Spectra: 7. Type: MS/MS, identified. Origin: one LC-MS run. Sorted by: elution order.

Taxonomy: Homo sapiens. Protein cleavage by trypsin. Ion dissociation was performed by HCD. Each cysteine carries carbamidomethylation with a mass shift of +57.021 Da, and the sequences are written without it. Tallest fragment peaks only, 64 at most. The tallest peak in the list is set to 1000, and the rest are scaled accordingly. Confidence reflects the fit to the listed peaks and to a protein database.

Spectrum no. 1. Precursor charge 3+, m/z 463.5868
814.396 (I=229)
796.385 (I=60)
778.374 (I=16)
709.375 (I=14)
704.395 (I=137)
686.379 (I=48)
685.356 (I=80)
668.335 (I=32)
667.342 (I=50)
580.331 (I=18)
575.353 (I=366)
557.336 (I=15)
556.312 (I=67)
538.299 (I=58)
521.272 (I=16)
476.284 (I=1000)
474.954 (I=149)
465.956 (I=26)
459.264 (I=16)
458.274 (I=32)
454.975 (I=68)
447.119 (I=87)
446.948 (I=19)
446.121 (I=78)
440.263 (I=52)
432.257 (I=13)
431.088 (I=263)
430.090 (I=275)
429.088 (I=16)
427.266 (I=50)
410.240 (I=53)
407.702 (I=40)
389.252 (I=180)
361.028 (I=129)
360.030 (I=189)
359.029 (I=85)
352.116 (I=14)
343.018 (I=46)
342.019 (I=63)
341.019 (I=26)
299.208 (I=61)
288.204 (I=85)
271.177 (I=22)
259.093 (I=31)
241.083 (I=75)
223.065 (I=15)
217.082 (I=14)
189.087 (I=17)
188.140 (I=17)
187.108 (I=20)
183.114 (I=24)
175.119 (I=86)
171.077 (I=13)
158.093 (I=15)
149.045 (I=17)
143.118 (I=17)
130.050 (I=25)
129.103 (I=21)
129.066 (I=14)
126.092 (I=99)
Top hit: [+42.0106]-KKQEEEVSTLR
Match probability: 95%
Modifications: acetylation on the N-terminus
Marked peaks: a1 (143.12); y1-NH3 (158.09); internal ST-H2O (171.08); y1 (175.12); internal VS (187.11); internal ST (189.09); internal EE-H2O (241.08); internal EE (259.09); y2-NH3 (271.18); y2 (288.20); b2 (299.21); y3 (389.25); b6²⁺ (407.70); b3-NH3 (410.24); b3 (427.27); y4-H2O (458.27); y4 (476.28); b4-H2O (538.30); b4 (556.31); y5 (575.35); b5-H2O (667.34); b5 (685.36); y6-H2O (686.38); y6 (704.40); b6-H2O (796.39); b6 (814.40)

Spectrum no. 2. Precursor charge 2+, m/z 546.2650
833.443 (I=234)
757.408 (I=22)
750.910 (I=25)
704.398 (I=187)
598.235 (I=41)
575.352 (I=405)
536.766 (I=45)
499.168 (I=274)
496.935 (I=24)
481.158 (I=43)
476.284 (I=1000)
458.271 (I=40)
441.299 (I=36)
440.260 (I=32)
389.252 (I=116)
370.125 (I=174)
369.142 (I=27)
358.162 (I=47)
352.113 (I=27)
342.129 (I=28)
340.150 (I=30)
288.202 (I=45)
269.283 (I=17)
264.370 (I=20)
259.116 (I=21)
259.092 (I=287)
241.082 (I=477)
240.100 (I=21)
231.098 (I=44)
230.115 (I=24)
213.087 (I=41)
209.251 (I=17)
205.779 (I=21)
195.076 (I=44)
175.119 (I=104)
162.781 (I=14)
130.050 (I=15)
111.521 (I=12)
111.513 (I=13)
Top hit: Q[+0.9840]EEEVSTLR
Match probability: 99%
Modifications: deamidation on Q1
Marked peaks: y1 (175.12); a2 (231.10); b2-H2O (241.08); b2 (259.09); y2 (288.20); internal EEV-H2O (340.15); internal EEV (358.16); b3-H2O (370.13); y3 (389.25); y4-H2O (458.27); y4 (476.28); b4-H2O (499.17); y5 (575.35); b5-H2O (598.24); y6 (704.40); y7 (833.44)

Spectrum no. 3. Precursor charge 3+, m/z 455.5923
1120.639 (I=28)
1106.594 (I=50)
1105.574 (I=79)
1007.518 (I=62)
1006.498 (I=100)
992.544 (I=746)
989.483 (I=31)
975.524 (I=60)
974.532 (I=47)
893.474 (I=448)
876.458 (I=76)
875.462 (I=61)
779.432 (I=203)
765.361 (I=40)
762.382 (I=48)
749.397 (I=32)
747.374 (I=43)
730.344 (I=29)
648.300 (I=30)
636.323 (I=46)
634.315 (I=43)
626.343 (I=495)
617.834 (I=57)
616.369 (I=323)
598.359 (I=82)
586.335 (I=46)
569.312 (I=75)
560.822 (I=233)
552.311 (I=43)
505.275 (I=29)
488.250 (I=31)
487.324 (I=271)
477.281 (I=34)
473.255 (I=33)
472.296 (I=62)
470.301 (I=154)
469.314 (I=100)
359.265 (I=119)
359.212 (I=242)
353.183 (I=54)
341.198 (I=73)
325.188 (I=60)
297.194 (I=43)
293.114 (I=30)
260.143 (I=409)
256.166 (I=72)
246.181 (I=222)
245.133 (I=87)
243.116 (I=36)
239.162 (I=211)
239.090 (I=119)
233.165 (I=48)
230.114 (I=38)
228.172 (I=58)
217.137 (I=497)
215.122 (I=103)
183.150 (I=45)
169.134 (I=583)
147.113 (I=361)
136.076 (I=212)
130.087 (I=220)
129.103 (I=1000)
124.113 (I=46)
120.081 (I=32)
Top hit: IMKVNYEQIVK
Match probability: 99%
Modifications: none
Marked peaks: y1-H2O (129.10); y1-NH3 (130.09); Imm-Y (136.08); y1 (147.11); a2 (217.14); y2-H2O (228.17); b2 (245.13); y2 (246.18); internal MK (260.14); internal YE (293.11); internal MKV (359.21); y3 (359.27); y4-H2O (469.31); y4-NH3 (470.30); b4 (472.30); internal MKVN (473.26); y4 (487.32); internal KVNY (505.28); y9-NH3²⁺ (552.31); y9²⁺ (560.82); b5-NH3 (569.31); b5 (586.34); y5-H2O (598.36); y5 (616.37); y10-NH3²⁺ (617.83); y10²⁺ (626.34); b6 (749.40); y6 (779.43); y7-H2O (875.46); y7 (893.47); y8-H2O (974.53); y8-NH3 (975.52); b8-NH3 (989.48); y8 (992.54); b8 (1006.50); y9 (1120.64)

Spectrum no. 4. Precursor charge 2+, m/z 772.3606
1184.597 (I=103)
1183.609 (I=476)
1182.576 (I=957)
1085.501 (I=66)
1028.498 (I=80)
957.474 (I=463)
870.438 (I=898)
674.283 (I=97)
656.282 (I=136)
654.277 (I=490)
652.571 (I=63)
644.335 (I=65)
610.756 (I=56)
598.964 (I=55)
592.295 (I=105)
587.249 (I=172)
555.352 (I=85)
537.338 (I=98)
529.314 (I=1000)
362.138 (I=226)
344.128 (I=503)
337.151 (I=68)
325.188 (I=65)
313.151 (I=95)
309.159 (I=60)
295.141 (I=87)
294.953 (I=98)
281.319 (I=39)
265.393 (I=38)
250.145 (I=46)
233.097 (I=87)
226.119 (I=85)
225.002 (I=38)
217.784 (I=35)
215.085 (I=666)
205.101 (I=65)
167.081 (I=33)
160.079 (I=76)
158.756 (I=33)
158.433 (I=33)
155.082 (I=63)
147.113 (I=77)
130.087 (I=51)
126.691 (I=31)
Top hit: MTEPGASPEDPWVK
Match probability: 99%
Modifications: none
Marked peaks: y1-NH3 (130.09); y1 (147.11); internal PG (155.08); a2 (205.10); b2-H2O (215.09); internal PGA (226.12); b2 (233.10); internal PGAS (313.15); b3-H2O (344.13); b3 (362.14); y4 (529.31); b6 (587.25); y5 (644.34); b7 (674.28); y7 (870.44); y8 (957.47); y9 (1028.50); y11 (1182.58)

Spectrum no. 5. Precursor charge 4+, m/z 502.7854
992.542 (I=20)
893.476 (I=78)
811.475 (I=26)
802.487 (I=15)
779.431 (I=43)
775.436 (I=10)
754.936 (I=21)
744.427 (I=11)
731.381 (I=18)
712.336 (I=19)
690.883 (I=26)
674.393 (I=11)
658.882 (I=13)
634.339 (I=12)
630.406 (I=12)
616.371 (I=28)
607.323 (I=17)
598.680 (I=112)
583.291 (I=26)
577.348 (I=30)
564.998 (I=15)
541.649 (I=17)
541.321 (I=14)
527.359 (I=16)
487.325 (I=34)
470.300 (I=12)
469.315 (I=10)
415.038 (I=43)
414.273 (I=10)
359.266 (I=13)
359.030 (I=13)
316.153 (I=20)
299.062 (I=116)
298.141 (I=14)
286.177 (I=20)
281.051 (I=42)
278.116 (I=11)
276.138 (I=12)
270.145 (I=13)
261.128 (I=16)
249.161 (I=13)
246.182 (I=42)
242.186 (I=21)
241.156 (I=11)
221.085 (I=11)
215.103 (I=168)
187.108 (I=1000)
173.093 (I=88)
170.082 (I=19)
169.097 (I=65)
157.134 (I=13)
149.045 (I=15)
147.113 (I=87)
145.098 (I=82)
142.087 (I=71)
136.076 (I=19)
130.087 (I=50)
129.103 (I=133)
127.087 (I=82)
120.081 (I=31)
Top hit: DVTALKIM[+15.9949]KVNYEQIVK
Match probability: 99%
Modifications: oxidation on M8
Marked peaks: y1-H2O (129.10); y1-NH3 (130.09); Imm-Y (136.08); internal TA-CO (145.10); y1 (147.11); internal TA (173.09); a2 (187.11); b2 (215.10); internal LK (242.19); y2 (246.18); internal IM[+15.9949] (261.13); internal M[+15.9949]K (276.14); internal NY (278.12); internal TAL (286.18); b3-H2O (298.14); b3 (316.15); y3 (359.27); internal TALK (414.27); y4-H2O (469.32); y4-NH3 (470.30); y4 (487.33); y13³⁺ (541.32); y14³⁺ (565.00); y15³⁺ (598.68); y5 (616.37); y10²⁺ (634.34); y11-CH4SO²⁺ (658.88); y11²⁺ (690.88); y12²⁺ (754.94); y6 (779.43); y13²⁺ (811.48); y7 (893.48); y8 (992.54)

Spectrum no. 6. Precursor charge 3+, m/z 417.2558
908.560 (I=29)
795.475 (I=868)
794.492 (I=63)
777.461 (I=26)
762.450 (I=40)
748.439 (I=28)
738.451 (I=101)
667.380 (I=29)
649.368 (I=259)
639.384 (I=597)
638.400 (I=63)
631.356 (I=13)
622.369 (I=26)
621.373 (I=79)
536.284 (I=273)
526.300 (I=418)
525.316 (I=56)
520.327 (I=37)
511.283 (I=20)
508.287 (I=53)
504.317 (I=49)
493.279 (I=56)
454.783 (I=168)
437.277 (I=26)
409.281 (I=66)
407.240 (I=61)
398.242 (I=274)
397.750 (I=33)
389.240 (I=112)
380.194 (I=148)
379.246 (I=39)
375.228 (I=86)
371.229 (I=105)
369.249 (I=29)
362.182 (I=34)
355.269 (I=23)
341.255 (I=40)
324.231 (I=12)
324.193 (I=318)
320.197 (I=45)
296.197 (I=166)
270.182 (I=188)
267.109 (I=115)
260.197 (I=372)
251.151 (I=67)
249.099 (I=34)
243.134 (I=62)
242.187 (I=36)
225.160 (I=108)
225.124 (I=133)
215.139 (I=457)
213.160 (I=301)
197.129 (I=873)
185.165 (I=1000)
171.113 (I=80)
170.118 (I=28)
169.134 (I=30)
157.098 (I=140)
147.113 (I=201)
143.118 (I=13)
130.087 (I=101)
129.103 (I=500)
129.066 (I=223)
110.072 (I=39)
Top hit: EIVIGVLHQ[+0.9840]LK
Match probability: 99%
Modifications: deamidation on Q9
Marked peaks: Imm-H (110.07); y1-H2O (129.10); y1-NH3 (130.09); internal IG-CO (143.12); y1 (147.11); internal GV (157.10); internal IG (171.11); internal IV-CO (185.17); internal IV (213.16); a2 (215.14); b2-H2O (225.12); y2-H2O (242.19); b2 (243.13); internal LH (251.15); y2 (260.20); internal HQ[+0.9840] (267.11); internal VIG (270.18); y5²⁺ (320.20); b3-H2O (324.19); internal VIGV (369.25); y3-H2O (371.23); internal LHQ[+0.9840] (380.19); y3 (389.24); y7²⁺ (398.24); internal GVLH (407.24); b4-H2O (437.28); y8²⁺ (454.78); internal LHQ[+0.9840]L (493.28); y9²⁺ (504.32); y4-H2O (508.29); y4 (526.30); y5 (639.38); y6 (738.45); y7 (795.48); y8 (908.56)

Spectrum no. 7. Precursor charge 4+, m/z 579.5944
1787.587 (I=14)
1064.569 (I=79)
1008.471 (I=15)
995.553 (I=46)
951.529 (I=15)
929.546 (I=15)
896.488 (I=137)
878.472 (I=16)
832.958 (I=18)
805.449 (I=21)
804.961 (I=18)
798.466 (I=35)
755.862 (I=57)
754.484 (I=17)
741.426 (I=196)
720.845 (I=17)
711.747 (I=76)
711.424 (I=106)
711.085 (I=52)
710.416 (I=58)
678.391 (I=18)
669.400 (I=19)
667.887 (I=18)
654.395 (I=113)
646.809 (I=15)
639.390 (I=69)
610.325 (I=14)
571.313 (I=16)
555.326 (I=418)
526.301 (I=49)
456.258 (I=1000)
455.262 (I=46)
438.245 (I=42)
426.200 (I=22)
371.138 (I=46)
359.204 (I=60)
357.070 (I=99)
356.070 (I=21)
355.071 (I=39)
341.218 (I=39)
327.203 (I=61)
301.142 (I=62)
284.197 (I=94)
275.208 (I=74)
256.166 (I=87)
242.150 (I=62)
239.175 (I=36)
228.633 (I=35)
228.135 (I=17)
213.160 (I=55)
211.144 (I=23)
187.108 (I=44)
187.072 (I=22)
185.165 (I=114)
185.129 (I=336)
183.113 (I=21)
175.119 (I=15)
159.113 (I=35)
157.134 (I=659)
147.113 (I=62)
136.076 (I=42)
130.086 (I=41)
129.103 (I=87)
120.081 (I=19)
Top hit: AIVLQKTIDYIQFLHKEKK
Match probability: 90%
Modifications: none
Marked peaks: Imm-F (120.08); y1-H2O (129.10); y1-NH3 (130.09); Imm-Y (136.08); y1 (147.11); a2 (157.13); b2 (185.13); y2 (275.21); b3 (284.20); internal VLQ (341.22); y5 (669.40); y17³⁺ (711.09); y17³⁺ isotope (711.42); b7 (754.48); y15-NH3²⁺ (951.53)